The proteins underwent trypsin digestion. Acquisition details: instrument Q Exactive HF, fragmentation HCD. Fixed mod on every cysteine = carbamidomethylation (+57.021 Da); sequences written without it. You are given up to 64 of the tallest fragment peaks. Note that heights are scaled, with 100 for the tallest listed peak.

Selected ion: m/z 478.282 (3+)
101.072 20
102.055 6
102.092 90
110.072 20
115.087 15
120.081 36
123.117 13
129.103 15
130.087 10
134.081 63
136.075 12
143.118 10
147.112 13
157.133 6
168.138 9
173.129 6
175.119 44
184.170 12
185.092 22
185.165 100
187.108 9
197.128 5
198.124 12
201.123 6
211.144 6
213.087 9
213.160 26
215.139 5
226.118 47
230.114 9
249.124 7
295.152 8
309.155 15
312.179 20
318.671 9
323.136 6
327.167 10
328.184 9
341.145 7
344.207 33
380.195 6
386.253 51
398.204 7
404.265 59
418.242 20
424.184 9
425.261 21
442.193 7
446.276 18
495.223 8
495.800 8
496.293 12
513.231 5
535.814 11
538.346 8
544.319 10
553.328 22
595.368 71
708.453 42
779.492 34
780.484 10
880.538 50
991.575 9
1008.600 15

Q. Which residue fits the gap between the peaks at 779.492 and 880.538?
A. The difference is 101.046, which corresponds to threonine (T), residue mass 101.048.

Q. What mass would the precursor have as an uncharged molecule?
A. Evaluating 3 × (m/z − 1.00728) gives 1431.824 Da.

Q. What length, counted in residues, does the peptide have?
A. It has 13 residues.

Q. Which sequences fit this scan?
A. IVDPQTALGLLHR [99%]

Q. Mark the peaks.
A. 101.072: imm. Q | 110.072: imm. H | 175.119: y(1) | 185.092: int(DP-CO) | 185.165: a(2) | 198.124: int(PQ-CO) | 213.087: int(DP) | 213.160: b(2) | 226.118: int(PQ) | 230.114: int(QT) | 295.152: y(2)-NH3 | 309.155: int(PQT-H2O) | 312.179: y(2) | 327.167: int(PQT) | 328.184: b(3) | 341.145: int(DPQ) | 398.204: int(PQTA) | 425.261: y(3) | 442.193: int(DPQT) | 495.800: y(9)-H2O 2+ | 496.293: y(9)-NH3 2+ | 538.346: y(4) | 544.319: y(10)-H2O 2+ | 553.328: y(10) 2+ | 595.368: y(5) | 708.453: y(6) | 779.492: y(7) | 880.538: y(8) | 991.575: y(9)-NH3 | 1008.600: y(9)